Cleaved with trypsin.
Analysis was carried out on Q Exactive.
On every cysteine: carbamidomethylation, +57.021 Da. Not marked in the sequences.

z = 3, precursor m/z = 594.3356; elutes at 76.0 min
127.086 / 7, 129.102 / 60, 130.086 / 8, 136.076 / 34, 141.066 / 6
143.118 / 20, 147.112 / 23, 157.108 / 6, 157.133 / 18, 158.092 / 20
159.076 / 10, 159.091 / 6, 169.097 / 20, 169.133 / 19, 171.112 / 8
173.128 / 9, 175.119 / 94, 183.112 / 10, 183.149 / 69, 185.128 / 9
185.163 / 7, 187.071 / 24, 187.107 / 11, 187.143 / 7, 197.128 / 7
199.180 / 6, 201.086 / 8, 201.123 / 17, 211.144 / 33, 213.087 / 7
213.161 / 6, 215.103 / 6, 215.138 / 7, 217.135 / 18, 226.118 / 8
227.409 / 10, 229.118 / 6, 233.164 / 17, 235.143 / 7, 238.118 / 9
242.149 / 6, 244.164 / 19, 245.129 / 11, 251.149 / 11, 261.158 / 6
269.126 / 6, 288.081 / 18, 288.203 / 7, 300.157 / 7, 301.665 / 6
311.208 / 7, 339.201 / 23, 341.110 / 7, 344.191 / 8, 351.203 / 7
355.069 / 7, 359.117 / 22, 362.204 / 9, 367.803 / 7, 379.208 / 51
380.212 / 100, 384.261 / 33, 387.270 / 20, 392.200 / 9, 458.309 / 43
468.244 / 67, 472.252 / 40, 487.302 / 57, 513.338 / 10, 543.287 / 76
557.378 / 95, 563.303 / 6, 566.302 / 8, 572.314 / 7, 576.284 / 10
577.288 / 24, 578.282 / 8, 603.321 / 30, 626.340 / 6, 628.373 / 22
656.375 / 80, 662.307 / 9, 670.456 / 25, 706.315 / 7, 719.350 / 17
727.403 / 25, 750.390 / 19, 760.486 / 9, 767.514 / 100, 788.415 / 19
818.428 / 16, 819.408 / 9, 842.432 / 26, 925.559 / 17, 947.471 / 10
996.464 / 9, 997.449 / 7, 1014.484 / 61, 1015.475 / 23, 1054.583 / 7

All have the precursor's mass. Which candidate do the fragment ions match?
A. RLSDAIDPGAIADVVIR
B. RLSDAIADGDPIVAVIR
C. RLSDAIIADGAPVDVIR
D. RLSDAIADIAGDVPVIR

B - RLSDAIADGDPIVAVIR. How many b and y ions does each candidate match? 6 for A, 15 for B, 6 for C and 9 for D.

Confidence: very high
Peak assignments: y1 = 175.119; y2 = 288.203; y3 = 387.270; y4 = 458.309; y5 = 557.378; y6 = 670.456; y7 = 767.514; y7++ = 384.261; y10 = 1054.583; b4 = 472.252; b5 = 543.287; b6 = 656.375; b7 = 727.403; b8 = 842.432; b10 = 1014.484; y1-H2O = 157.108; y1-NH3 = 158.092; b2-NH3++ = 127.086; b10-H2O = 996.464; b10-NH3 = 997.449; a6 = 628.373; int(DGD) = 288.081; int(DAI) = 300.157; int(ADGD) = 359.117